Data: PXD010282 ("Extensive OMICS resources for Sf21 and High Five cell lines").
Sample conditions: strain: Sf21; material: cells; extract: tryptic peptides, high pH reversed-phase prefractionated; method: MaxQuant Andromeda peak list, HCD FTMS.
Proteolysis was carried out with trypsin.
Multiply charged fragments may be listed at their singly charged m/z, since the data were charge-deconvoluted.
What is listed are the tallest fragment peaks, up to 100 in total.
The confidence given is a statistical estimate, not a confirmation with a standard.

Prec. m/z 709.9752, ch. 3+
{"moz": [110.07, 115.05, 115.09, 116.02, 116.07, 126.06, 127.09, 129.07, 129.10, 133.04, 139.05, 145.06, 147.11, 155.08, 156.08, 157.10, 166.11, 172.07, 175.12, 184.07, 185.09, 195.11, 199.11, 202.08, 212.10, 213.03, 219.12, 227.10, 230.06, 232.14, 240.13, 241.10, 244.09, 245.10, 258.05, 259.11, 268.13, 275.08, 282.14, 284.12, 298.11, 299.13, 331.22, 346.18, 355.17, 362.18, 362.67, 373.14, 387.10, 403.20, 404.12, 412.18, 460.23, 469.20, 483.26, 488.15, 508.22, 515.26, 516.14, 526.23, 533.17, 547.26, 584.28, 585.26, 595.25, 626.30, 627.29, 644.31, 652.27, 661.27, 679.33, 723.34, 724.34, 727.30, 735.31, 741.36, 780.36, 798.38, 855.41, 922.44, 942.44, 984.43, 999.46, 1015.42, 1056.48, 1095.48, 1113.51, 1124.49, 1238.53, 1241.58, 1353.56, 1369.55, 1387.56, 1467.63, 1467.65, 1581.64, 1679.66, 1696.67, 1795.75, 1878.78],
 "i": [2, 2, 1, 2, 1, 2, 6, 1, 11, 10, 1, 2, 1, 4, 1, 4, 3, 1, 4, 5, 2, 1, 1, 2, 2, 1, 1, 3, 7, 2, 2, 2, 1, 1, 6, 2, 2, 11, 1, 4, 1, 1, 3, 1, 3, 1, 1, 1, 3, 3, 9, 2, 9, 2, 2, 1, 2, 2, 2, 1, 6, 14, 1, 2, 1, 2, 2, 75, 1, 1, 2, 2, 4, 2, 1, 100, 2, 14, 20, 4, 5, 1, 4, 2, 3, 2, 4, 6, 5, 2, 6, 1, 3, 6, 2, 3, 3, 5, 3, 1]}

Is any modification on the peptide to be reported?
Yes, the peptide has carbamidomethylation on C1.

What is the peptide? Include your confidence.
C[Carbamidomethyl]NEEKPEGAGGGSGGPPSGGNGR [confident, 99%]

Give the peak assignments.
115.05 GG internal, 127.09 GP-CO internal, 129.07 GA internal, 133.04 a1, 145.06 GS internal, 155.08 GP internal, 157.10 PS-CO internal, 172.07 GN internal, 175.12 y1, 184.07 GGS-H2O internal, 185.09 PS internal, 195.11 PP internal, 199.11 PE-CO internal, 202.08 GGS internal, 212.10 GGP internal, 227.10 PE internal, 232.14 y2, 244.09 NE internal, 258.05 b2-NH3, 259.11 GGGS internal, 275.08 b2, 282.14 PPS internal, 284.12 PEG internal, 299.13 SGGP internal, 346.18 y3, 355.17 PEGA internal, 362.18 y8-H2O(2+), 362.67 y8-NH3(2+), 373.14 NEE internal, 387.10 b3-NH3, 403.20 y4, 404.12 b3, 412.18 PEGAG internal, 460.23 y5, 469.20 PEGAGG internal, 516.14 b4-NH3, 533.17 b4, 547.26 y6, 626.30 y7-H2O, 627.29 y7-NH3, 644.31 y7, 661.27 b5, 723.34 y8-H2O, 724.34 y8-NH3, 741.36 y8, 798.38 y9, 855.41 y10, 942.44 y11, 999.46 y12, 1015.42 b9, 1056.48 y13, 1113.51 y14, 1353.56 y17-NH3, 1369.55 b15-H2O, 1387.56 b15, 1467.65 y18, 1878.78 b21-H2O